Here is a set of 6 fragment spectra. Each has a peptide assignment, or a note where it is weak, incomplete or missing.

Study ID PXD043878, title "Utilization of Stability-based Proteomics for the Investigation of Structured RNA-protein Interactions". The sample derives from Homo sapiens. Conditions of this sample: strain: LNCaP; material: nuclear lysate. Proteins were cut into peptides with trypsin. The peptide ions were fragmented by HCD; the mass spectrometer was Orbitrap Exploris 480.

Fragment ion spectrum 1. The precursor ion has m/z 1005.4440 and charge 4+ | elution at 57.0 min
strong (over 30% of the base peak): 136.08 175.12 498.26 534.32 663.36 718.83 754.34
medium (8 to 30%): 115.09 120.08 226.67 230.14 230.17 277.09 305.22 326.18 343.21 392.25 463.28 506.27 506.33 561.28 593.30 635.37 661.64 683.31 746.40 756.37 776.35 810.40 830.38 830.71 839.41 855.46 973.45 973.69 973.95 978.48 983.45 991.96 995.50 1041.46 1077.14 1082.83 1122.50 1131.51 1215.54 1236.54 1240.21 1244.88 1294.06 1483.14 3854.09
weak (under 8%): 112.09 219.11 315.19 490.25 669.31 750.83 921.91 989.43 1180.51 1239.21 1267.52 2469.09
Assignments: 136.08 [immonium Y] | 175.12 [y1] | 663.36 [b4] | 534.32 [b3] | 718.83 [y11-CH4SO^2+] | 746.40 [b5-CH4SO] | 463.28 [b2] | 120.08 [immonium F] | 810.40 [b5] | 326.18 [y3-NH3] | 392.25 [b1] | 839.41 [y7-CH4SO] | 343.21 [y3] | 756.37 [y6] | 995.50 [y8-CH4SO] | 305.22 [tag ion] | 635.37 [a4] | 506.27 [y4] | 593.30 [y5] | 277.09 [internal EM(+15.99)] | 506.33 [a3] | 750.83 [y11^2+] | 669.31 [y10^2+] | 112.09 [immonium R-NH3]
First choice: (+304.21)-SAAEM(+15.99)YGSSFDLDYDFQRDYYDRM(+15.99)YSYPAR
Confidence: high, 90%
Mods: a TMTpro tag on the N-terminus, oxidation on M5 and oxidation on M24
Chemical formula: C172[13C]7H249N41[15N]2O59S2
Monoisotopic mass: 4017.7423 Da
Backbone bonds with an ion: 12 of 29
Protein: Isoform C1 of Heterogeneous nuclear ribonucleoproteins C1/C2 (HNRNPC, P07910-2)
Residues the ladder does not order: Y6-D19, Y21-M24, P28-A29

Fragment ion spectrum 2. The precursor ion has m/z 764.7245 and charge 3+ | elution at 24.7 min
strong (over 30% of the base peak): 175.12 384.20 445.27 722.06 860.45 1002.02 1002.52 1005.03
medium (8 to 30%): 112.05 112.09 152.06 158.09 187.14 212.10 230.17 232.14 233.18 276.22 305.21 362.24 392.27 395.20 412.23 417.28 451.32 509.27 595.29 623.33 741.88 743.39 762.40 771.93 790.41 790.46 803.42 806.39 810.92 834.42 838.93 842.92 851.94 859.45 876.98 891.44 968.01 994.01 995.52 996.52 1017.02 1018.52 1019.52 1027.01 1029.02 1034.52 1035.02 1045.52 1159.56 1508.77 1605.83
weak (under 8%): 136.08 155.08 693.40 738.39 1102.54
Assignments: 175.12 [y1] | 445.27 [b2-CH4SO] | 1159.56 [y15-CH4SO] | 362.24 [b1] | 509.27 [b2] | 232.14 [y2] | 834.42 [y10-CH4SO] | 623.33 [y7-CH4SO] | 743.39 [prec-CH4SO^3+] | 112.09 [immonium R-NH3] | 305.21 [tag ion] | 1045.52 [y13-CH4SO] | 158.09 [y1-NH3] | 891.44 [y11-CH4SO] | 412.23 [y4-CH4SO] | 1102.54 [y14-CH4SO]
First choice: (+304.21)-GM(+15.99)PPPLRGGPGGPGGPGGPM(+15.99)GR
Confidence: high, 90%
Mods: a TMTpro tag on the N-terminus, oxidation on M2 and oxidation on M20
Chemical formula: C91[13C]7H159N29[15N]2O28S2
Monoisotopic mass: 2291.1588 Da
Backbone bonds with an ion: 4 of 21
Protein: RNA-binding protein EWS (EWSR1, Q01844)
Residues the ladder does not order: P3-M20

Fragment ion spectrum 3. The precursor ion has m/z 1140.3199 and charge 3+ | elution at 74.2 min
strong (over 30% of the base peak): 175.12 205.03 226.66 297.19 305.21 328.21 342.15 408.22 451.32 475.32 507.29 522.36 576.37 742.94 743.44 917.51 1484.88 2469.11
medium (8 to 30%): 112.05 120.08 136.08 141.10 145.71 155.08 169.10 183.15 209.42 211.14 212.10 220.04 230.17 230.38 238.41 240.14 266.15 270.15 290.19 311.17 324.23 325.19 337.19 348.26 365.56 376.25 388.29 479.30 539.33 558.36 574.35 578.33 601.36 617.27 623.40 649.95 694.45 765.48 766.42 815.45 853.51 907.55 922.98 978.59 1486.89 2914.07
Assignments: 576.37 [b3] | 451.32 [y1] | 408.22 [internal PPAAA] | 475.32 [b2] | 917.51 [b6] | 1484.88 [y14] | 342.15 [internal PPM(+15.99)] | 522.36 [y2] | 743.44 [y14^2+ isotope] | 305.21 [tag ion] | 507.29 [internal PPAAAV] | 742.94 [y14^2+] | 558.36 [b3-H2O] | 978.59 [y8] | 765.48 [y5] | 337.19 [internal PPAA] | 212.10 [internal PGG] | 270.15 [internal TPA] | 623.40 [y3] | 325.19 [internal PGGL] | 324.23 [internal PLL] | 853.51 [b6-CH4SO] | 694.45 [y4] | 240.14 [internal PAA] | 376.25 [b1] | 311.17 [internal PAAA] | 601.36 [y11-H2O^2+] | 907.55 [y7] | 539.33 [y9^2+] | 266.15 [internal PPA] | 348.26 [a1]
First choice: (+304.21)-AVTPPM(+15.99)PLLTPATPGGLPPAAAVAAAAATAK(+304.21)
Confidence: high, 90%
Mods: a TMTpro tag on the N-terminus, oxidation on M6 and a TMTpro tag on K31
Chemical formula: C143[13C]14H262N34[15N]4O43S
Monoisotopic mass: 3417.9555 Da
Backbone bonds with an ion: 13 of 30
Protein: Poly(U)-binding-splicing factor PUF60 (PUF60, Q9UHX1)
Residues the ladder does not order: P4-M6, P7-L17, P18-A22

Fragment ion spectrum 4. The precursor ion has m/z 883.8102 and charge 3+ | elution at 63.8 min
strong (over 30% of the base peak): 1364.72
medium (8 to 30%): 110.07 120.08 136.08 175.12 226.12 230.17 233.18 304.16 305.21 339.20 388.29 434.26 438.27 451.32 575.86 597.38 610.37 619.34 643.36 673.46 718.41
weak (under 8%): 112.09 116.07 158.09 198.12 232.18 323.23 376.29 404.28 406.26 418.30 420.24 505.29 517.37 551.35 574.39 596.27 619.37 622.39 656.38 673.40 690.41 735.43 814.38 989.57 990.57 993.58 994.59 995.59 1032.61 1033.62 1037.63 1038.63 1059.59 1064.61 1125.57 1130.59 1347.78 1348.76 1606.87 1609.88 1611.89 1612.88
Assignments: 1364.72 [y11] | 305.21 [tag ion] | 175.12 [y1] | 339.20 [internal PQI] | 438.27 [internal PQIV] | 619.34 [b3] | 434.26 [b1] | 304.16 [y2] | 120.08 [immonium F] | 136.08 [immonium Y] | 1606.87 [b9-NH3] | 551.35 [internal PQIVI] | 505.29 [b2] | 622.39 [internal PQIVIA] | 158.09 [y1-NH3] | 814.38 [y6] | 112.09 [immonium R-NH3] | 596.27 [y4] | 406.26 [a1]
First choice: (+304.21)-EANMK(+304.21)CPQIVIAFYEER
Confidence: very high, 99%
Mods: a TMTpro tag on the N-terminus and a TMTpro tag on K5
Chemical formula: C106[13C]14H191N25[15N]4O33S2
Monoisotopic mass: 2648.3952 Da
Backbone bonds with an ion: 8 of 16
Protein: Chromobox protein homolog 3 (CBX3, Q13185)
Residues the ladder does not order: M4-C6, P7-I11, A12-F13, Y14-E15

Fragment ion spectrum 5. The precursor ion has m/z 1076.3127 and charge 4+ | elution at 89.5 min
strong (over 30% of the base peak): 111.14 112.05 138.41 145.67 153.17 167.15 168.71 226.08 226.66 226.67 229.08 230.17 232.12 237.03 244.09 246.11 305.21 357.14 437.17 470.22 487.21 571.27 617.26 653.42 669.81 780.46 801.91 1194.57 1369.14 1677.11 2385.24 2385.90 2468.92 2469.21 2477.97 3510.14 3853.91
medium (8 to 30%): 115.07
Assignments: 357.14 [b3] | 229.08 [b2] | 470.22 [b4] | 653.42 [y3] | 571.27 [b5] | 305.21 [tag ion]
First choice: (+42.01)-ADQLTEEQIAEFK(+304.21)EAFSLFDK(+304.21)DGDGTITTK(+304.21)
Confidence: low, 60%
Runners-up: none of these - low, 40%

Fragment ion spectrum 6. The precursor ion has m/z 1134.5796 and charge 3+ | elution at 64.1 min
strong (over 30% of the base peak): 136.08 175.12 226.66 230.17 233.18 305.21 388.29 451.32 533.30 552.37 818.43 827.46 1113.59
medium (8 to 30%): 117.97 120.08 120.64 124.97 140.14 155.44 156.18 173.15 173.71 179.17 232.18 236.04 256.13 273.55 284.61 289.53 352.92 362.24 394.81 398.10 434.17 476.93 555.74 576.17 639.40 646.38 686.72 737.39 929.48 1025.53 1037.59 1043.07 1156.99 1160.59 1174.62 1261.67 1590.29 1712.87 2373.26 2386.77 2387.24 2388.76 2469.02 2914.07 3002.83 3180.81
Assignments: 533.30 [b3] | 451.32 [y1] | 818.43 [b6] | 305.21 [tag ion] | 552.37 [y2] | 827.46 [y5] | 639.40 [y3] | 362.24 [b1] | 646.38 [b4] | 1025.53 [y7-CH4SO]
First choice: (+304.21)-GGNIGDGGGAADRVINQILTEM(+15.99)DGMSTK(+304.21)
Confidence: high, 90%
Mods: a TMTpro tag on the N-terminus, oxidation on M22 and a TMTpro tag on K28
Chemical formula: C128[13C]14H239N37[15N]4O50S2
Monoisotopic mass: 3400.7212 Da
Backbone bonds with an ion: 8 of 27
Protein: Transitional endoplasmic reticulum ATPase (VCP, P55072)
Residues the ladder does not order: G2-N3, G5-D6, G7-D23, G24-M25